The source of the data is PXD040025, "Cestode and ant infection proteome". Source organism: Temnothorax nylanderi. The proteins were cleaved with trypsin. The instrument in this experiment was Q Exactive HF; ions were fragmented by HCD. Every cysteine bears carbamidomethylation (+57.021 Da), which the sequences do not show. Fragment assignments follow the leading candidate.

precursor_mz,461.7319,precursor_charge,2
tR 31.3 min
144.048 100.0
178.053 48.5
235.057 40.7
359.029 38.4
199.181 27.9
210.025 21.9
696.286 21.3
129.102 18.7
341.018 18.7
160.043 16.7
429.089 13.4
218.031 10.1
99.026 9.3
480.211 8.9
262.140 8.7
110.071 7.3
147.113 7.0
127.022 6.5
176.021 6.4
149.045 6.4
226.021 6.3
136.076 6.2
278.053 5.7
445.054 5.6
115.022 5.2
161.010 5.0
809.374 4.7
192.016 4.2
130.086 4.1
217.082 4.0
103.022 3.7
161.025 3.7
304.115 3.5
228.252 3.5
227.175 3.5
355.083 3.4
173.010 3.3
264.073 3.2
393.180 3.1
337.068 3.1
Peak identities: y1-H2O 129.102, y1-NH3 130.086, y1 147.113, a2 199.181, b2 227.175, y2 262.140, y3 393.180, y4 480.211, y6 696.286, y7 809.374
Likeliest peptide: IISESMDK
Confidence: high
Mods: none
Mass error: +1.6 ppm
Bonds covered: 6 of 7
Neutral mass: 921.449 Da
Order not fixed by the main ion series: S3-E4